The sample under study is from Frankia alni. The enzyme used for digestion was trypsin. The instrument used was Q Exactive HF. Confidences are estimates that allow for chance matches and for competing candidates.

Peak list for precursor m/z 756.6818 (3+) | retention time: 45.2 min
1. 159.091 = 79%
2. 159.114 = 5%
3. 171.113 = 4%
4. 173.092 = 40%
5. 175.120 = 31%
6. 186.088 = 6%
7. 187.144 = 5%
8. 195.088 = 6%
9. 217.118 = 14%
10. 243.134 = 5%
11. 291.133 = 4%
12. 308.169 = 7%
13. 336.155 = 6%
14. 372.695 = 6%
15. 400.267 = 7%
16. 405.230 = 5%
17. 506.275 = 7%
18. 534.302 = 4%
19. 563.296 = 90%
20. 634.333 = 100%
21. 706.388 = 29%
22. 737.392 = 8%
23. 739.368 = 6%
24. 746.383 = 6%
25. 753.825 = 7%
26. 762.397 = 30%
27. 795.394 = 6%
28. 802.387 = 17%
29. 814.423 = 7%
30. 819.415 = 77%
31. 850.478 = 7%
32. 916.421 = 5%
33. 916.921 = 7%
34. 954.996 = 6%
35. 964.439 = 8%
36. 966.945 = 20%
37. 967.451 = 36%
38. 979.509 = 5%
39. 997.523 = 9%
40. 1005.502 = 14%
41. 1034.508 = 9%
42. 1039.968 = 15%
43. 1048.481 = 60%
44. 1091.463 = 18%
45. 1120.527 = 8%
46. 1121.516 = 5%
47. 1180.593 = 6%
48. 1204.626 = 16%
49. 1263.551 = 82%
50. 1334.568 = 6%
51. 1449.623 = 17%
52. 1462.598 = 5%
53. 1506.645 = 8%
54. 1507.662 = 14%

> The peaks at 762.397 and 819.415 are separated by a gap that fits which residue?
gap=57.018; residue=glycine (G); residue mass=57.021

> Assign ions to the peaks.
y6 = 634.333, y5 = 563.296, b11 = 1263.551, immonium W = 159.091, y8 = 819.415, y18²⁺ = 1048.481, b2 = 173.092, y17²⁺ iso1 = 967.451, y1 = 175.120, y7 = 762.397, b6 = 706.388, y17²⁺ = 966.945, y8-NH3 = 802.387, b12 = 1449.623, y18-NH3²⁺ = 1039.968, y9 = 1005.502, b13 = 1506.645, y10 = 1120.527, b13²⁺ = 753.825, y4 = 506.275, y16²⁺ iso1 = 916.921, y7-H2O²⁺ = 372.695, b3 = 336.155, internal-GQ = 186.088, y16²⁺ = 916.421, y3 = 405.230, internal-YTLR = 534.302

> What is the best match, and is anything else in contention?
TAYTLRPDDDDWGQAGTMVR
ID confidence: 99%

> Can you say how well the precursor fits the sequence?
Since the calculated m/z is 756.6832, the error works out to -1.8 ppm.

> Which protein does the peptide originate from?
Catalase (katA, Q0RKZ4), residues 418 to 437.

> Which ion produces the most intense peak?
m/z 634.333 is due to y6, that is, the last 6 residues (AGTMVR), charge 1+.